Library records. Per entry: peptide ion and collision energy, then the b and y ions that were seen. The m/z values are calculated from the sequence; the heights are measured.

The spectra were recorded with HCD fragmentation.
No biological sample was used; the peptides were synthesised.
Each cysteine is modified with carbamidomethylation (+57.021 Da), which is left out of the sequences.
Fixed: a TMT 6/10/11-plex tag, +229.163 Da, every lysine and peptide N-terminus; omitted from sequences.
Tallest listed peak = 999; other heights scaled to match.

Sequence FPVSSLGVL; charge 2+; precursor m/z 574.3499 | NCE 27
132.102	60	y(1)
231.170	100	y(2)
288.192	20	y(3)
377.239	30	b(1)
573.360	100	b(3)
660.392	60	b(4)
747.424	310	b(5)
860.508	140	b(6)
917.529	999	b(7)
1016.598	70	b(8)

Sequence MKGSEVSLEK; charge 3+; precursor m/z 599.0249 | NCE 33
359.738	40	b(2)++
361.211	40	b(1)
376.276	250	y(1)
388.249	40	b(3)++
431.765	120	b(4)++
496.286	999	b(5)++
505.318	270	y(2)
545.820	460	b(6)++
589.336	579	b(7)++
618.402	210	y(3)
645.878	210	b(8)++
705.434	410	y(4)
710.400	330	b(9)++
717.932	210	y(9)++
804.503	230	y(5)
933.545	40	y(6)
991.565	80	b(5)
1020.577	30	y(7)
1077.599	70	y(8)
1090.633	40	b(6)
1177.665	40	b(7)
1419.792	30	b(9)

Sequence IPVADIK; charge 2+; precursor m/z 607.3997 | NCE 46
343.254	789	b(1)
376.276	719	y(1)
440.307	80	b(2)
489.360	999	y(2)
539.375	60	b(3)
604.387	220	y(3)
610.413	20	b(4)
675.424	330	y(4)
725.440	110	b(5)
774.492	110	y(5)
871.545	380	y(6)

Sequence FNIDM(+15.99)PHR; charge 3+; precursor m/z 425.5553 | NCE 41
156.593	10	y(2)++
175.119	599	y(1)
205.119	60	y(3)++
312.178	200	y(2)
377.239	470	b(1)
409.231	430	y(3)
491.282	999	b(2)
556.266	40	y(4)
604.366	120	b(3)
719.393	250	b(4)

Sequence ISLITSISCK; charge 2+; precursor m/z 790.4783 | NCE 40
343.254	869	b(1)
376.276	450	y(1)
430.286	999	b(2)
536.306	290	y(2)
543.370	739	b(3)
623.338	509	y(3)
656.454	360	b(4)
736.422	140	y(4)
757.502	180	b(5)
823.455	220	y(5)
844.534	160	b(6)
924.502	330	y(6)
957.618	40	b(7)
1037.586	130	y(7)
1044.650	40	b(8)
1150.670	40	y(8)
1237.702	70	y(9)

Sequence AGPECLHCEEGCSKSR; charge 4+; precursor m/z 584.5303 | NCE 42
175.119	140	y(1)
262.151	50	y(2)
301.207	130	b(1)
353.724	20	y(4)++
358.229	529	b(2)
455.282	40	b(3)
462.250	220	y(6)++
493.561	200	y(10)+++
497.753	80	b(7)++
526.771	180	y(7)++
577.768	50	b(8)++
584.324	729	b(4)
591.293	240	y(8)++
642.289	50	b(9)++
659.964	30	y(14)+++
671.308	999	y(9)++
678.971	50	y(15)+++
706.810	40	b(10)++
739.838	390	y(10)++
744.355	569	b(5)
796.380	70	y(11)++
857.439	280	b(6)
876.395	60	y(12)++
923.493	50	y(6)
1052.536	40	y(7)
1181.578	30	y(8)
1341.609	30	y(9)